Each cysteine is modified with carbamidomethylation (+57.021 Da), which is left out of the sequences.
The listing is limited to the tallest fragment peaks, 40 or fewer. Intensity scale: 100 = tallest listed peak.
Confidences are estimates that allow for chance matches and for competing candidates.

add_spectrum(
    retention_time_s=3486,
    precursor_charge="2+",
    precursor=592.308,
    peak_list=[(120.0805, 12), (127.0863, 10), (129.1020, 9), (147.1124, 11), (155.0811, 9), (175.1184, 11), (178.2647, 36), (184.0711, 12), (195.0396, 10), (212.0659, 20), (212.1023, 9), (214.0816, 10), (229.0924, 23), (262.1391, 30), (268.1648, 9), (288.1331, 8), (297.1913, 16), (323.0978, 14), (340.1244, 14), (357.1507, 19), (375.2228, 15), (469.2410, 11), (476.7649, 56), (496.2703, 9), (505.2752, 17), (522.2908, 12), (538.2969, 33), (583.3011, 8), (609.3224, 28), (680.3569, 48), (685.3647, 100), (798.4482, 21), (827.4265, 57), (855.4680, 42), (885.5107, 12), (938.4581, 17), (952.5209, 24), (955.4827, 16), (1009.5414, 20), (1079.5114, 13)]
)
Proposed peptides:
1. SSGPGLFSYIR, 0.99
Formula: C54H82N14O16
Share of listed intensity explained: 47%
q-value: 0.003
Protein: Amino acid transporter heavy chain SLC3A2 (SLC3A2, A0A2I3N0V4)
Residues: 515-525
Precursor neutral mass: 1182.601 Da
Ion assignments: 175.1184 y1, 538.2969 y4, 685.3647 y5, 798.4482 y6, 855.4680 y7, 952.5209 y8, 476.7649 y8 2+, 1009.5414 y9, 505.2752 y9 2+, 496.2703 y9-H2O 2+, 214.0816 b3-H2O, 583.3011 p-H2O 2+, 127.0863 internal-GP-CO, 155.0811 internal-GP, 212.1023 internal-GPG, 268.1648 internal-PGL, 120.0805 immonium F

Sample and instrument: Recorded for this sample: organism: Papio (baboon). Digestion: trypsin. Fragmentation by HCD; spectra measured on Orbitrap Fusion Lumos.